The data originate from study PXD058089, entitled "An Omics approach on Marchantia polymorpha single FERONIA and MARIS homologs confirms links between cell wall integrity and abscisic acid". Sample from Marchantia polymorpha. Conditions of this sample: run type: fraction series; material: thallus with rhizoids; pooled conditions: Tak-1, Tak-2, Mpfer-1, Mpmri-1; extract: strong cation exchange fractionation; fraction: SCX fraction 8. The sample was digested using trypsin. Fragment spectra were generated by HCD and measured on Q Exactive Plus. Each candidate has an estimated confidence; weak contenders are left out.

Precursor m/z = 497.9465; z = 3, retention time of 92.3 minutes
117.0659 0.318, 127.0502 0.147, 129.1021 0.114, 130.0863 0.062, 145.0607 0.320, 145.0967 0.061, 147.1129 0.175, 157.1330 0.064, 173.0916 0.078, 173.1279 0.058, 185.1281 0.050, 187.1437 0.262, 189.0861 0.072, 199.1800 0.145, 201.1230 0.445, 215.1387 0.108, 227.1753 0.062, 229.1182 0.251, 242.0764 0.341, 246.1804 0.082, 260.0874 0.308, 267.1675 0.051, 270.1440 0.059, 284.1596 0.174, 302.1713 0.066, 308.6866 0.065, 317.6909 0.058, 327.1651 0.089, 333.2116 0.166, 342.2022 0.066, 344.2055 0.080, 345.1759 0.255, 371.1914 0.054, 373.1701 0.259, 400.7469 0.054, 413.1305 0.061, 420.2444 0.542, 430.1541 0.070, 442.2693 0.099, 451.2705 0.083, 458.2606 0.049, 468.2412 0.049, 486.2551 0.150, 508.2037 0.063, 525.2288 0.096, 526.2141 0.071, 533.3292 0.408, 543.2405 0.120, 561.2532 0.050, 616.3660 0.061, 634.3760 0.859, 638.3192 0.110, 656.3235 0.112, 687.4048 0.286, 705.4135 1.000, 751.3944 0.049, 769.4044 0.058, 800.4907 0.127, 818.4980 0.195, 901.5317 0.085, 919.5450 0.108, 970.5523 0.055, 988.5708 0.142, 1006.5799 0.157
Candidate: GSDIISTLATLSSVK, 99%
PTMs: none | Calculated monoisotopic mass: 1490.8192 Da | Error: -1.0 ppm | Bond coverage: 13 of 14 | Source protein: valine--tRNA ligase (AXG93_1390s1080, A0A176W9S8) | Location: 949-963 | Taxon: Marchantia polymorpha | Neutral mass: 1490.818 Da | Order not fixed by the main ion series: G1-S2
Marked peaks:
117.0659 0.318 = a2, 127.0502 0.147 = b2-H2O, 129.1021 0.114 = y1-H2O, 130.0863 0.062 = y1-NH3, 145.0607 0.320 = b2, 145.0967 0.061 = internal AT-CO, 147.1129 0.175 = y1, 157.1330 0.064 = internal LA-CO, 173.0916 0.078 = internal AT, 173.1279 0.058 = internal IS-CO, 185.1281 0.050 = internal LA, 187.1437 0.262 = internal TL-CO, 189.0861 0.072 = internal ST, 199.1800 0.145 = internal II-CO, 201.1230 0.445 = internal IS, 215.1387 0.108 = internal TL, 227.1753 0.062 = internal II, 229.1182 0.251 = internal DI, 242.0764 0.341 = b3-H2O, 246.1804 0.082 = y2, 260.0874 0.308 = b3, 267.1675 0.051 = y5^2, 270.1440 0.059 = unknown, 284.1596 0.174 = internal IST-H2O, 302.1713 0.066 = internal IST, 308.6866 0.065 = y6-H2O^2, 317.6909 0.058 = y6^2, 327.1651 0.089 = unknown, 333.2116 0.166 = y3, 342.2022 0.066 = internal DII, 344.2055 0.080 = y7-H2O^2, 345.1759 0.255 = a4, 371.1914 0.054 = unknown, 373.1701 0.259 = b4, 400.7469 0.054 = y8-H2O^2, 413.1305 0.061 = unknown, 420.2444 0.542 = y4, 430.1541 0.070 = unknown, 442.2693 0.099 = unknown, 451.2705 0.083 = y9-H2O^2, 458.2606 0.049 = a5, 468.2412 0.049 = b5-H2O, 486.2551 0.150 = b5, 508.2037 0.063 = unknown, 525.2288 0.096 = unknown, 526.2141 0.071 = unknown, 533.3292 0.408 = y5, 543.2405 0.120 = unknown, 561.2532 0.050 = unknown, 616.3660 0.061 = y6-H2O, 634.3760 0.859 = y6, 638.3192 0.110 = unknown, 656.3235 0.112 = b7-H2O, 687.4048 0.286 = y7-H2O, 705.4135 1.000 = y7, 751.3944 0.049 = unknown, 769.4044 0.058 = b8-H2O, 800.4907 0.127 = y8-H2O, 818.4980 0.195 = y8, 901.5317 0.085 = y9-H2O, 919.5450 0.108 = y9, 970.5523 0.055 = unknown, 988.5708 0.142 = y10-H2O, 1006.5799 0.157 = y10